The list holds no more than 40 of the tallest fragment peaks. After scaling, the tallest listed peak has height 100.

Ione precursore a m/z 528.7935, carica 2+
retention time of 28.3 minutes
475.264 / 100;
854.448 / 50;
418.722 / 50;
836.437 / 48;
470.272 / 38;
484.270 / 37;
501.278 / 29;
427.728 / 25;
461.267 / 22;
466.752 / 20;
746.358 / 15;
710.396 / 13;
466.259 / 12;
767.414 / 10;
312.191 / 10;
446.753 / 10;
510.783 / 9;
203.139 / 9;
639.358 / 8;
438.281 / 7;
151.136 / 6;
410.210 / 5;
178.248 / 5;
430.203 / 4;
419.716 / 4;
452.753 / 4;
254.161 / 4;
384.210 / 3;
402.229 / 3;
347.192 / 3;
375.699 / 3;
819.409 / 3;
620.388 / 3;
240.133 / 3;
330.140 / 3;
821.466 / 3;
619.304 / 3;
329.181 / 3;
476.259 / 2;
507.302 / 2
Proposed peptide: PRIASNAGSIA
Confidence in the match: very high
Mods: none
Theoretical neutral mass: 1055.5724 Da
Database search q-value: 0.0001
Protein: Large ribosomal subunit protein uL14 (RPL23, P62829)
Observed mass: 1055.572 Da
Fragment ions:
203.139 y2
254.161 b2
329.181 y4-H2O
330.140 int(SNAG)
347.192 y4
375.699 b8-NH3(2+)
384.210 b8(2+)
418.722 b9-H2O(2+)
427.728 b9(2+)
438.281 b4
475.264 b10-H2O(2+)
484.270 b10(2+)
507.302 b5-H2O
619.304 y7
639.358 b6
710.396 b7
767.414 b8
836.437 b9-H2O
854.448 b9

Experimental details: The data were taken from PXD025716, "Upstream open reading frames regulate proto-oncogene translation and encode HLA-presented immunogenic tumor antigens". Sample source (organism): Homo sapiens. Immunopeptidome study searching for HLA class I ligands derived from upstream open reading frames (uORFs) in malignant and benign tissues to find tumor-associated antigens. This deposit holds only benign CD34-enriched hematopoietic progenitor cells from five donors, each measured in 3 to 5 technical replicate injections. The sample: material: CD34-enriched hematopoietic progenitor cells from mobilized blood; clinical group: benign (no hematological malignancy); extract: HLA class I peptides (W6/32 immunoaffinity); method: nano-LC-MS/MS, Orbitrap Fusion Lumos, CID, positive. Protease treatment was omitted before the peptides were measured. Spectra were acquired by CID fragmentation.